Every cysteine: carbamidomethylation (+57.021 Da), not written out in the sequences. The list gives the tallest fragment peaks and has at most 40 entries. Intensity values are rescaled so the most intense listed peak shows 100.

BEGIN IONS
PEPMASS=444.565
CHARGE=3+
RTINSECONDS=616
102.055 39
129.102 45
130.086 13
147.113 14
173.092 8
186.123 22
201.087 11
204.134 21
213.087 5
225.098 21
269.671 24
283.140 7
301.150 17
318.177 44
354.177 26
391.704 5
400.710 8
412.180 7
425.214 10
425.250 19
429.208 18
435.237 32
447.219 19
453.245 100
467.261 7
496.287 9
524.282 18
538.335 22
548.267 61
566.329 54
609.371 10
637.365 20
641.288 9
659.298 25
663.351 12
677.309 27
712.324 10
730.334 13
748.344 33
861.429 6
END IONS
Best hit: EGGKVIAETENGK
Match confidence: 99%
PTMs: none
Calculated mass: 1330.6729 Da
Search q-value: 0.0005
Source protein: Myosin-6 (MYH6, P13533)
Residues: 55-67
Species: Homo sapiens
Measured neutral mass: 1330.673 Da
Order not fixed by the main ion series: E1-V5
Fragment annotation:
a1	102.055
y1-H2O	129.102
y1-NH3	130.086
y1	147.113
int AE-CO	173.092
y2-H2O	186.123
int AE	201.087
y2	204.134
y3-NH3	301.150
y3	318.177
b4-H2O	354.177
y4-H2O	429.208
y4	447.219
b5-H2O	453.245
y5	548.267
b6-H2O	566.329
b7-H2O	637.365
y6-H2O	659.298
y6	677.309
y7-H2O	730.334
y7	748.344
y8	861.429

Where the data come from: The sample derives from Homo sapiens. Recorded for this sample: material: right atrium biopsy; clinical group: mitral valve regurgitation; fraction: 6. Protease for the digest: trypsin. Note that the data were acquired on Q Exactive with HCD fragmentation.